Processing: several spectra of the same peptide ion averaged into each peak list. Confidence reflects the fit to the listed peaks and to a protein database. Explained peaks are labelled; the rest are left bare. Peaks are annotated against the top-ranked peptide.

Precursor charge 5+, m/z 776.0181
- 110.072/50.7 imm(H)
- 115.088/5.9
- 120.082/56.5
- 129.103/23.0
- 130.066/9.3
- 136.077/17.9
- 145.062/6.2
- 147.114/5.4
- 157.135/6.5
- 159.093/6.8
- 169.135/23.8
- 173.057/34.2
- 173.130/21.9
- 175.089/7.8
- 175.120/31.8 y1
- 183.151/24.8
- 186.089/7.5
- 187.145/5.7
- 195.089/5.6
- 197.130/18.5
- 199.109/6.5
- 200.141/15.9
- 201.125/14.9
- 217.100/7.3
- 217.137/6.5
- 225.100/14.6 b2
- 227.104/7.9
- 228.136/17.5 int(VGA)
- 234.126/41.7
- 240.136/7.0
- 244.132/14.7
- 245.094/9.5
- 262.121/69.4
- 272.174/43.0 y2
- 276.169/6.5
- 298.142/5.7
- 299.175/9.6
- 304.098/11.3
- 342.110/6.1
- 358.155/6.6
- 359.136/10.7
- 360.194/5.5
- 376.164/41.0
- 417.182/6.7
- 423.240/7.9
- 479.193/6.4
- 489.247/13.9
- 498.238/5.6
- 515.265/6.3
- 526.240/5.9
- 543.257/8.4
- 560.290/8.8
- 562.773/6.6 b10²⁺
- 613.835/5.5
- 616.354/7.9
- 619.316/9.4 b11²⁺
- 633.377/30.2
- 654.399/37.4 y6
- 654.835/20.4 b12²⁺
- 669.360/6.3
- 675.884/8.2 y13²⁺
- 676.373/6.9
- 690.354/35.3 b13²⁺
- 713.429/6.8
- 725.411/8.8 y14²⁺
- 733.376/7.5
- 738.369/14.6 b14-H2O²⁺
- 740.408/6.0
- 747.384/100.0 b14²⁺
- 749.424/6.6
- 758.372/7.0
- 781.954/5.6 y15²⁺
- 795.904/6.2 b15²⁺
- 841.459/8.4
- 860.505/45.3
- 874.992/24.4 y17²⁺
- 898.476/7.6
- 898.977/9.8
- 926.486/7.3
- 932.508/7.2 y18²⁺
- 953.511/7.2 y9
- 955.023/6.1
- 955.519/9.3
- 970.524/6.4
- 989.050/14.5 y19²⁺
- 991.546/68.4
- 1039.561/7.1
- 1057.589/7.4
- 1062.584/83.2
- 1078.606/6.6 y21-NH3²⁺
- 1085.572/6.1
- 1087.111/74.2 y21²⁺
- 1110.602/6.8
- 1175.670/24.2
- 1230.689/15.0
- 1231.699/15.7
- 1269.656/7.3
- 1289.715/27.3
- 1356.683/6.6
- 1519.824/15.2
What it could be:
1. HSADEITVRDLAANPIPVLDGELVGALRPSDAPLTPR - 0.99
PTMs: none; Molecular formula: C169H279N49O55; Theoretical neutral mass: 3875.0541 Da; Intensity explained: 32%; Protein match: FMN-dependent NADH:quinone oxidoreductase (azoR, P41407); Position in protein: 33-69

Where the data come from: The analysed material came from Escherichia coli. Fragmentation mode: HCD.